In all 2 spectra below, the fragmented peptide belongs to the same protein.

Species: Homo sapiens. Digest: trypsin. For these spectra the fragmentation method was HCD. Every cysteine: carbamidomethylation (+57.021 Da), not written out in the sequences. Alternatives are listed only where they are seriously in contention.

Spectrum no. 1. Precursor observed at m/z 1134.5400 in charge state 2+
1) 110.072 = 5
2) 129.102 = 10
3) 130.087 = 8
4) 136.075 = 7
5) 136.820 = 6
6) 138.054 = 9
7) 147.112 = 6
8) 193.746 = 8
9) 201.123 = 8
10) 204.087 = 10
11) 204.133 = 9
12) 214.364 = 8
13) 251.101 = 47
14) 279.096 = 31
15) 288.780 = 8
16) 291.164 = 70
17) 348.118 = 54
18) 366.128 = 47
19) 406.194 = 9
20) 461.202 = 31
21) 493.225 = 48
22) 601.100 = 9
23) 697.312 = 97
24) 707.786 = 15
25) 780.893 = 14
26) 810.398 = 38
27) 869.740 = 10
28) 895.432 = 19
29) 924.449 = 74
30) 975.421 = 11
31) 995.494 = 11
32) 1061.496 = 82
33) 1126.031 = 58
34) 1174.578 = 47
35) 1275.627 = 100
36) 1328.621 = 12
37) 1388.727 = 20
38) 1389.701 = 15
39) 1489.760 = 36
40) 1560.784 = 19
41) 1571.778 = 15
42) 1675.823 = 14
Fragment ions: 147.112 y(1); 204.133 y(2); 291.164 y(3); 406.194 y(4); 493.225 y(5); 697.312 y(7); 810.398 y(8); 924.449 y(9); 1061.496 y(10); 1174.578 y(11); 1275.627 y(12); 1388.727 y(13); 1489.760 y(14); 1560.784 y(15); 780.893 y(15)++; 1675.823 y(16); 895.432 y(17)++; 995.494 y(19)++; 279.096 b(2); 366.128 b(3); 1571.778 b(14); 129.102 y(1)-H2O; 130.087 y(1)-NH3; 348.118 b(3)-H2O; 461.202 b(4)-H2O; 251.101 a(2); 1126.031 p-NH3++; 201.123 internal-SL; 110.072 immonium H; 136.075 immonium Y
Call: N[Deamidated]YSLNDATITLHNIGFSDSGK (prob. 99%)

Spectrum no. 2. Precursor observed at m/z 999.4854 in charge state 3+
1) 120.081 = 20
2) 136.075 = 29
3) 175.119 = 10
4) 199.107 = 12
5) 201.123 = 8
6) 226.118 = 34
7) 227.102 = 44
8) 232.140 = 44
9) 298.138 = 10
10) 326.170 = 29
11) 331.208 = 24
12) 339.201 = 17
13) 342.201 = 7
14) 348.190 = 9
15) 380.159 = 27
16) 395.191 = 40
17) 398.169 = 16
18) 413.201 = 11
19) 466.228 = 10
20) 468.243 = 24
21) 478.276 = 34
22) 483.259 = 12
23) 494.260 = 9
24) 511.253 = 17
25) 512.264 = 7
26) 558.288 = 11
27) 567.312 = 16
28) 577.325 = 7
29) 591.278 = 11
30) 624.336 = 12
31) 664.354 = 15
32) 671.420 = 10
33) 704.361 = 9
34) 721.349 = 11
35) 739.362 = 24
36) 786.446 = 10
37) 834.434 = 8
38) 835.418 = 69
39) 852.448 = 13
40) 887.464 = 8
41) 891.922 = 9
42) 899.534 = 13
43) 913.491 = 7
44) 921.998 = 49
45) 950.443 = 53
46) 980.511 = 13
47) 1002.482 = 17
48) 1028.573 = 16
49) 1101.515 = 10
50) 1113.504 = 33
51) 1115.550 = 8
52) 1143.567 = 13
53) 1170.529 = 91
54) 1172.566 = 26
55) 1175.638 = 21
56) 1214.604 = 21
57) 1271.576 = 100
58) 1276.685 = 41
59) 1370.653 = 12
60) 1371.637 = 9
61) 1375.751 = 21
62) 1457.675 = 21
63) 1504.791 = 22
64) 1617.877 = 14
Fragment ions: 175.119 y(1); 232.140 y(2); 331.208 y(3); 478.276 y(4); 664.354 y(5); 835.418 y(7); 950.443 y(8); 1113.504 y(9); 1170.529 y(10); 1271.576 y(11); 1370.653 y(12); 1457.675 y(13); 891.922 y(16)++; 398.169 b(3); 511.253 b(4); 624.336 b(5); 739.362 b(6); 852.448 b(7); 980.511 b(8); 1143.567 b(9); 1214.604 b(10); 380.159 b(3)-H2O; 721.349 b(6)-H2O; 834.434 b(7)-H2O; 483.259 a(4); 199.107 internal-PE-CO; 201.123 internal-VT; 227.102 internal-PE; 298.138 internal-APE; 326.170 internal-PEV; 342.201 internal-ILD; 348.190 internal-SFI; 413.201 internal-PEVS; 120.081 immonium F; 136.075 immonium Y
Call: YSFILDIQYAPEVSVTGYDGNWFVGR (prob. 99%)

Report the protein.
Nectin-3 (NECTIN3, Q9NQS3).

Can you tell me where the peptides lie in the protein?
NYSLNDATITLHNIGFSDSGK (125-145), YSFILDIQYAPEVSVTGYDGNWFVGR (259-284).

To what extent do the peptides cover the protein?
9% of the protein: 47 of 549 residues.